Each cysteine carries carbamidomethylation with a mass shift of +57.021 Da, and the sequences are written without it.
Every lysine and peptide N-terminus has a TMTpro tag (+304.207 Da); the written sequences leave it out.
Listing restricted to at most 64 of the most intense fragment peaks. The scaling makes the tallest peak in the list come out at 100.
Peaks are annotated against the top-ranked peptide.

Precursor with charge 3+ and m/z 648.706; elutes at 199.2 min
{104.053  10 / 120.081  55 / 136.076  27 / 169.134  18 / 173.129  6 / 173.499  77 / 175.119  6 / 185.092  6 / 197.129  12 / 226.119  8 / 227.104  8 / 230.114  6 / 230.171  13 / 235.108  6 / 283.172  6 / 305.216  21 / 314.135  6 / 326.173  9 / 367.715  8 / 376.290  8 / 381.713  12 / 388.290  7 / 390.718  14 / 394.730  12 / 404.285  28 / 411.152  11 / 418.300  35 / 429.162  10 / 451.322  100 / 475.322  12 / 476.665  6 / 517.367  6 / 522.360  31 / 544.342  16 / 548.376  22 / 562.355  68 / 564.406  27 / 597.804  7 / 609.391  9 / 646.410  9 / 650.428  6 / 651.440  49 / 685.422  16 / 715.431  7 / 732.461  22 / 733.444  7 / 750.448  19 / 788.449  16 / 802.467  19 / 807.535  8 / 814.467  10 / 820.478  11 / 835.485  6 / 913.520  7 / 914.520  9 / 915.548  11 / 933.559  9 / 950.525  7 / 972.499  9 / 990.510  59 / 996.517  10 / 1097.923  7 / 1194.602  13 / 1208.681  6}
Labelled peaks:
451.322 → y1
564.406 → y2
651.440 → y3
807.535 → y5
404.285 → b1
475.322 → b2
562.355 → b3
788.449 → b5
990.510 → b7
1194.602 → b9
544.342 → b3-H2O
972.499 → b7-H2O
376.290 → a1
185.092 → int SP
227.104 → int PE
314.135 → int SPE
429.162 → int PESD
120.081 → immonium F
305.216 → whole tag
ID: VASPESDFGVSLK
ID confidence: secure, 99%
PTMs: only the fixed ones | Theoretical neutral mass: 1943.0861 Da | Share of listed intensity explained: 47% | Backbone bonds with an ion: 10 of 12 | Species: Mus musculus | Neutral mass: 1943.096 Da

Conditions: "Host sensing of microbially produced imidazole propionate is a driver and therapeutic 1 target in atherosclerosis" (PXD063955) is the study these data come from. The sample material stems from Mus musculus. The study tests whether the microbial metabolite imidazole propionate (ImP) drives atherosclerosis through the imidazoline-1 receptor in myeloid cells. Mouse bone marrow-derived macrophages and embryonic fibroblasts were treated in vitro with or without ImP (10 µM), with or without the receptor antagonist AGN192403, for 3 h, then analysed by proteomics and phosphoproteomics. Protein digestion was performed with trypsin. How were the spectra acquired? On Orbitrap Fusion, using HCD.